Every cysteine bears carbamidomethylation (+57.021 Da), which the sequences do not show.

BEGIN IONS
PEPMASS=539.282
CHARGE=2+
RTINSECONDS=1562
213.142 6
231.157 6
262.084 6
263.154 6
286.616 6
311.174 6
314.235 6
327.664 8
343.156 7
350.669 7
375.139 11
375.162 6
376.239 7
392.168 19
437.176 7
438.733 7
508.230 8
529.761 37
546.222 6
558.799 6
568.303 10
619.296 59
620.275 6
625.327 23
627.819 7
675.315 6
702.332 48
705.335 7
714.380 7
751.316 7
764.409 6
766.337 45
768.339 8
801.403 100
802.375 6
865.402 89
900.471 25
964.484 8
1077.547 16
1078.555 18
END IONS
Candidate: IVVM[Oxidation]NLCGR (confidence 99%)
Chemical formula: C44H80N14O13S2 | Monoisotopic mass: 1076.5471 Da | Matched intensity: 65% | From protein: Tryptophan synthase beta chain (trpB, P12290) | Residues: 382-390 | Order not fixed by the main ion series: N5-L6, C7-R9
Ions assigned:
y3-NH3+: 375.139
y6-NH3++: 375.162
y3+: 392.168
y5+: 619.296
y6-CH4SO+: 702.332
y6+: 766.337
y7-CH4SO+: 801.403
y7+: 865.402
y8-CH4SO+: 900.471
y8+: 964.484
prec+: 1077.547
prec+ M+1: 1078.555

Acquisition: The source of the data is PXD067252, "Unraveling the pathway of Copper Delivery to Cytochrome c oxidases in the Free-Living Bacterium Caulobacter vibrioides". The origin of the sample is Caulobacter vibrioides NA1000. Conditions of this sample: strain: NA1000; material: whole cells. The proteins underwent trypsin digestion. Spectra were acquired on timsTOF Pro.